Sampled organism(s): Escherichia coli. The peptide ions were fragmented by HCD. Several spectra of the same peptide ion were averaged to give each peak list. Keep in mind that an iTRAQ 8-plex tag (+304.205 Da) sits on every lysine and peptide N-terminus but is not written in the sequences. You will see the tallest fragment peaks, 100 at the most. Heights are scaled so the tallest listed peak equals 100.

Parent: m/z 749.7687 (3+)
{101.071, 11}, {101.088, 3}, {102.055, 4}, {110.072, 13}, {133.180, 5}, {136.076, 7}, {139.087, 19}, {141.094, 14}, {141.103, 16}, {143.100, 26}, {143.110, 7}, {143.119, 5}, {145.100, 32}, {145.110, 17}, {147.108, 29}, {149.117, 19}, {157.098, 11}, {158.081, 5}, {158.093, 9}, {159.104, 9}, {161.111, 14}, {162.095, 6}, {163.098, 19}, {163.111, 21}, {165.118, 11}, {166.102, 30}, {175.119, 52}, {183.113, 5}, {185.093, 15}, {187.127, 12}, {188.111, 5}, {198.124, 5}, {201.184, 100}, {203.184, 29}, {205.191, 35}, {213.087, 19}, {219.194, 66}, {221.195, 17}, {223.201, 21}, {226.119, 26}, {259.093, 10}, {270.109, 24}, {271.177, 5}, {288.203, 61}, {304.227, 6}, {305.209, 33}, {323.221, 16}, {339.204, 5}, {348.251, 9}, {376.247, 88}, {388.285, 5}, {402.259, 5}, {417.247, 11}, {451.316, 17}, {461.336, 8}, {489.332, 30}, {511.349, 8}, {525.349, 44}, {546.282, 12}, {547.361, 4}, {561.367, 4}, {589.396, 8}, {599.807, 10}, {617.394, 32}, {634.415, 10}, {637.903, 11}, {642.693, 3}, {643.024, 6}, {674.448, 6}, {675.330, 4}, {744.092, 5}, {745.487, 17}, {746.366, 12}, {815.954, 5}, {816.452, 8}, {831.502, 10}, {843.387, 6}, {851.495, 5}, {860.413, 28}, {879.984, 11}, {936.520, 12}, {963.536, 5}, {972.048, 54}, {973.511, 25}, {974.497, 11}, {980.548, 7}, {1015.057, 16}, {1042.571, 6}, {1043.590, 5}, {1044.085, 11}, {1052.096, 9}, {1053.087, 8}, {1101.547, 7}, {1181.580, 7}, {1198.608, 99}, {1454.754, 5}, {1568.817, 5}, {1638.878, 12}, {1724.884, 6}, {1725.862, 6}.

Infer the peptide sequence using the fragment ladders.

Converting the precursor at m/z 749.7687 (3+) to neutral mass gives 2246.284 Da.

The y series goes from the C-terminus, and its starting value is water plus a proton (19.018):
y1 175.119: +156.101 = R
y2 288.203: +113.084 = L/I
y3 417.247: +129.044 = E
y4 546.282: +129.035 = E
y5 675.330: +129.048 = E
y6 746.366: +71.036 = A
y7 860.413: +114.047 = N
y8 973.511: +113.098 = L/I
y10 1198.608: +225.097 = a gap that could be P + Q
Taking the last y ion from MH+ leaves 1048.68 = an unread stretch

With a proton (1.007) as the starting point, the b ladder from the N-terminus reads:
b1 376.247: +375.240 = A with the terminal +304.21
b2 489.332: +113.085 = L/I
b(n) 617.394: +128.062 = a gap that could be Q, or A + G

The complement of y 1198.608 lies 432.30 from b 617.394: K(+304.21)

The steps fix AL(128.062 Da)K(225.097 Da)LNAEEELR, where a mass stands for residues that they leave open. I and L are not distinguished.

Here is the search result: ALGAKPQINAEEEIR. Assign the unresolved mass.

128.062: GA, 128.059 by calculation
225.097: PQ, 225.111 by calculation
The whole peptide comes to 2246.284 Da, against 2246.284 measured.

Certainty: 99%
Fragment assignments: 175.119 y1+ | 288.203 y2+ | 417.247 y3+ | 546.282 y4+ | 675.330 y5+ | 746.366 y6+ | 860.413 y7+ | 973.511 y8+ | 1101.547 y9+ | 1198.608 y10+ | 599.807 y10++ | 815.954 y11++ | 879.984 y13++ | 936.520 y14++ | 376.247 b1+ | 489.332 b2+ | 617.394 b4+ | 525.349 b5++ | 637.903 b7++ | 851.495 b11++ | 980.548 b13++ | 158.093 y1-NH3+ | 271.177 y2-NH3+ | 843.387 y7-NH3+ | 1181.580 y10-NH3+ | 972.048 b13-NH3++ | 348.251 a1+ | 461.336 a2+ | 589.396 a4+ | 744.092 precursor-NH3+++ | 339.204 PQI internal | 561.367 GAK internal | 674.448 LGAK internal | 101.071 imm. Q | 102.055 imm. E | 305.209 tag ion | 816.452 y11++ isotope